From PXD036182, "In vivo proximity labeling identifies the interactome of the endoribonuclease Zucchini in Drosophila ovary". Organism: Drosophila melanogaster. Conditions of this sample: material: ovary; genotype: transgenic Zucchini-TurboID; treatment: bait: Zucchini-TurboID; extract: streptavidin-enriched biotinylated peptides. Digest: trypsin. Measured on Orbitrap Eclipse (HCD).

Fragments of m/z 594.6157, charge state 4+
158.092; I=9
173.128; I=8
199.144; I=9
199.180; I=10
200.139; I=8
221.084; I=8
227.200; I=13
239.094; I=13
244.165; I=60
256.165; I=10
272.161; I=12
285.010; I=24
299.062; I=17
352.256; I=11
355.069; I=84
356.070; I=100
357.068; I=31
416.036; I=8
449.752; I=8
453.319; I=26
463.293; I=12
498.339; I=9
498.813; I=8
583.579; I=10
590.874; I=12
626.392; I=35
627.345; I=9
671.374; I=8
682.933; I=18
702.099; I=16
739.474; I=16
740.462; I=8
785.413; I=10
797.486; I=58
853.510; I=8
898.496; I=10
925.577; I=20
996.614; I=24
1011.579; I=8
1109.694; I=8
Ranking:
1. [+57.0215]-TIAGKEQLLIAAIAKGLEIIPR | 0.40
Peak labels: {"a2": 244.165, "y7": 797.486, "y12++": 626.392, "y9": 996.614, "y8": 925.577, "y13++": 682.933, "b20+++": 702.099, "y14++": 739.474, "b2": 272.161, "y11++": 590.874, "y8++": 463.293, "b8": 898.496, "int(IAA)": 256.165, "b7": 785.413, "y1-NH3": 158.092, "y4": 498.339, "y10": 1109.694, "b9": 1011.579, "y9++": 498.813, "int(AK)": 200.139, "y6": 740.462, "b8++": 449.752}